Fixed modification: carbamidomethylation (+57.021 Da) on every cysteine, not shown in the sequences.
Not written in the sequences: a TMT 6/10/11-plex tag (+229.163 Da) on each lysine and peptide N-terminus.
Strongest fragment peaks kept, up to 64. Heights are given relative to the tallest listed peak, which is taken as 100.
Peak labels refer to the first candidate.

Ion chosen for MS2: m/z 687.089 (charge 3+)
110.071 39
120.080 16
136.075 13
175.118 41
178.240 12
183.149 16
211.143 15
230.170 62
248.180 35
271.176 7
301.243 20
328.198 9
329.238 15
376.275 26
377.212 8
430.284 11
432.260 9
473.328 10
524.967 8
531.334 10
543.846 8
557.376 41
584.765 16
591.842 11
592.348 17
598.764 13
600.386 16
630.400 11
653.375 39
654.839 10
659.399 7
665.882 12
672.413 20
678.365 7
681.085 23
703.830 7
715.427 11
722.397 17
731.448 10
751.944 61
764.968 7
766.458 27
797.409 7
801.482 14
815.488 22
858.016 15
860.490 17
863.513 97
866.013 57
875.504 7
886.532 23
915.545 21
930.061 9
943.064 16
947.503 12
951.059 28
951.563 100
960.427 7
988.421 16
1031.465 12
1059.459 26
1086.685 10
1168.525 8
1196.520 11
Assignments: 175.118 is y1 +R, 557.376 is y5, 1086.685 is y8 +GKD, 543.846 is y8^2, 600.386 is y9^2 +I, 715.427 is y11^2 +TE, 764.968 is y12^2 +V, 815.488 is y13^2 +T, 866.013 is y14^2 +T, 329.238 is b1 +V, 430.284 is b2 +T, 531.334 is b3 +T, 630.400 is b4 +V, 731.448 is b5 +T, 860.490 is b6 +E, 751.944 is b10^2, 801.482 is b11^2 +V, 858.016 is b12^2 +I, 886.532 is b13^2 +G, 943.064 is b14^2 +L, 271.176 is y2-17, 328.198 is y3-17, 301.243 is a1, 681.085 is precursor-18^3, 230.170 is whole tag
Match: VTTVTEIGKDVIGLR
How sure: 0.99
PTMs: only the fixed ones | Monoisotopic mass: 2058.2454 Da | Explained intensity: 41% | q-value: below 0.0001 | Protein's organism: Felis catus

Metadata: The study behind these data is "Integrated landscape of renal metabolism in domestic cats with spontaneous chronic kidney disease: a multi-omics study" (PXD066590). The sample was prepared from Felis catus. Experimental condition: material: kidney medulla. The peptides result from digestion with trypsin. Acquisition was done on Orbitrap Fusion Lumos.